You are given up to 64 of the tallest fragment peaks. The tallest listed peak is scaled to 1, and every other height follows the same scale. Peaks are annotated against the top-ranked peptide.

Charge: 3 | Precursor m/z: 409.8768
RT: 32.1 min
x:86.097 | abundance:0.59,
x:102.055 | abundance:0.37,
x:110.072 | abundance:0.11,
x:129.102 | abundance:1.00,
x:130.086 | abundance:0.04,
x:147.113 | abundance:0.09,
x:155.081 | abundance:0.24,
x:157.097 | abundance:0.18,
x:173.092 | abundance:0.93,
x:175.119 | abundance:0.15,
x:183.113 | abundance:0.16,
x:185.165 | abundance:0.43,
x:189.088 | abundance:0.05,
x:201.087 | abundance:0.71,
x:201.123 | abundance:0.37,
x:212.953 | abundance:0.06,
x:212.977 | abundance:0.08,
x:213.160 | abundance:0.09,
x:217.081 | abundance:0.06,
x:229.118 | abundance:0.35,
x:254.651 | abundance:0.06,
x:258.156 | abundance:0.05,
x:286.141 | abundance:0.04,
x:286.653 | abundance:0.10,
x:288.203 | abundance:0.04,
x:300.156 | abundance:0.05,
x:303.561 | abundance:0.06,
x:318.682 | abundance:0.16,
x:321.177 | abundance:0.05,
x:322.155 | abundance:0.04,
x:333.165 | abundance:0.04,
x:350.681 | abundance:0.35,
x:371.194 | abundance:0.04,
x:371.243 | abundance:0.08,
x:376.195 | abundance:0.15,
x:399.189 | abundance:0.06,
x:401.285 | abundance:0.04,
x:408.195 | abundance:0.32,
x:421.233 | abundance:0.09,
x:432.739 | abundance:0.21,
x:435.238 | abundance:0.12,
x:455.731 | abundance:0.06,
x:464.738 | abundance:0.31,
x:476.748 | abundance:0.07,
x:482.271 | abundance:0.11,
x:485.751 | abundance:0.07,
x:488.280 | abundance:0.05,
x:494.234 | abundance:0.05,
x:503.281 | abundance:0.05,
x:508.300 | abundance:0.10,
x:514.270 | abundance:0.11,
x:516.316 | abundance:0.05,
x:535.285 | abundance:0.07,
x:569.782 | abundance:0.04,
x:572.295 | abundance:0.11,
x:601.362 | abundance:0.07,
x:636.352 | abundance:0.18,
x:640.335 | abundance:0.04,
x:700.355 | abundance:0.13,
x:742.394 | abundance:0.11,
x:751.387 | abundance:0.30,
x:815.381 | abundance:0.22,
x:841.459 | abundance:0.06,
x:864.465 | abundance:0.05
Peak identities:
175.119 y1 +R
322.155 y2 +M[Oxidation]
435.238 y3 +L
572.295 y4 +H
286.653 y4++
700.355 y6 +GA
350.681 y6++
815.381 y7 +D
408.195 y7++
464.738 y8++ +L
514.270 y9++ +V
201.087 b2 +AE
300.156 b3 +V
258.156 y2-CH4SO
508.300 y4-CH4SO
254.651 y4-CH4SO++
636.352 y6-CH4SO
318.682 y6-CH4SO++
751.387 y7-CH4SO
376.195 y7-CH4SO++
399.189 y7-H2O++
864.465 y8-CH4SO
432.739 y8-CH4SO++
455.731 y8-H2O++
482.271 y9-CH4SO++
569.782 y10-H2O++
173.092 a2
185.165 int. VL-CO
201.123 int. EV-CO
213.160 int. VL
229.118 int. EV
286.141 int. LDG
86.097 imm L/I
102.055 imm E
110.072 imm H
Peptide call: AEVLDGAHLM[Oxidation]R, almost certain
Formula: C51H86N16O17S; Calculated mass: 1226.6078 Da; Error: +0.7 ppm; Share of listed intensity explained: 71%; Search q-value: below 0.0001; Protein: gamma-butyrobetaine dioxygenase (BBOX1, F1N4U6); Residues: 8-18; Taxon: Bos taurus; Measured neutral mass: 1226.609 Da; Order not fixed by the main ion series: A1-E2, G6-A7

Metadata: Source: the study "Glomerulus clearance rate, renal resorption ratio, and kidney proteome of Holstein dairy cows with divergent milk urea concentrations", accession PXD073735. Sample organism: Bos taurus. Sample conditions: strain: German Holstein; material: kidney cortex and medulla; medium: total mixed ration, 15% crude protein. The digestion used trypsin. Instrument used: Q Exactive HF.